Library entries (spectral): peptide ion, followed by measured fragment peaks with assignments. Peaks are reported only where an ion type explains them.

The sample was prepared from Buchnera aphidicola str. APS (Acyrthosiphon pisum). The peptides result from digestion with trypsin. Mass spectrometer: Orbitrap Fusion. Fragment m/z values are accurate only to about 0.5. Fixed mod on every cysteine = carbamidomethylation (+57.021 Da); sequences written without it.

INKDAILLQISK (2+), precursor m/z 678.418
129.14 (100) (y_1-H2O)
147.18 (45) (y_1)
228.08 (32) (b_2)
234.26 (32) (y_2)
453.47 (28) (b_4-H2O)
458.47 (27) (y_4-NH3)
564.95 (38) (y_10++)
701.57 (30) (y_6)
814.59 (27) (y_7)
1000.73 (46) (y_9)
Certainty: 0.99

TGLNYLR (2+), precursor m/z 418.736
136.06 (100) (Imm-Y)
158.11 (18) (y_1-NH3)
159.05 (41) (b_2)
175.07 (71) (y_1)
244.14 (44) (a_3)
288.20 (22) (y_2)
451.29 (34) (y_3)
565.39 (96) (y_4)
566.34 (20) (y_4 isotope)
678.45 (44) (y_5)
735.50 (52) (y_6)
736.50 (19) (y_6 isotope)
Certainty: 0.99